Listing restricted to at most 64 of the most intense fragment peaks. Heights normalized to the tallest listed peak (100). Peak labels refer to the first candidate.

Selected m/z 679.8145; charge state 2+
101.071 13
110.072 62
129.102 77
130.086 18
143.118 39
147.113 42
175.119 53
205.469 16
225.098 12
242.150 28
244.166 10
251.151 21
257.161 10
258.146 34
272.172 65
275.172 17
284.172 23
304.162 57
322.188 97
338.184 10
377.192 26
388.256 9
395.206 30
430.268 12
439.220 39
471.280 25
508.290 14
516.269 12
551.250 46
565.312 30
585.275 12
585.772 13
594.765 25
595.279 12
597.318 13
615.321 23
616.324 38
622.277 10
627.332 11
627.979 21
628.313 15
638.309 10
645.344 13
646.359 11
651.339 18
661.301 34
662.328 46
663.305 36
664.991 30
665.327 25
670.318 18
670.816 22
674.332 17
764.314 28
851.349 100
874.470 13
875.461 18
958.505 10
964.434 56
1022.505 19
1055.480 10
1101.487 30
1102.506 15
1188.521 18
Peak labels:
y1 +R 175.119
y2 +E 304.162
y8 764.314
y9 +S 851.349
y10 +L 964.434
y11 +H 1101.487
y11^2 551.250
y12 +S 1188.521
y12^2 594.765
b2 +[+57.0215]-IS 258.146
b3 +H 395.206
b4 +L 508.290
b11 1055.480
b3-18 377.192
a1 143.118
precursor-18^2 670.816
internal SHL 338.184
immonium H 110.072
Matches: {"[+57.0215]-ISHLSGSGSGDER": 0.75}
Neutral mass: 1357.614 Da

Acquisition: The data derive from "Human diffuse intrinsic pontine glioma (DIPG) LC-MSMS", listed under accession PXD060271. The sample comes from Homo sapiens. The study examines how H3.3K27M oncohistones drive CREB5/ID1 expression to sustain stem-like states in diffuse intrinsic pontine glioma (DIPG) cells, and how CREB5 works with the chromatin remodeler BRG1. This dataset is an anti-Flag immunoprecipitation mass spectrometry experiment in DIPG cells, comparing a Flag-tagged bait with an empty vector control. Conditions of this sample: material: cells; extract: anti-Flag immunoprecipitation. Enzymatic digestion was performed using trypsin. Instrument: Q Exactive HF (fragmentation by HCD).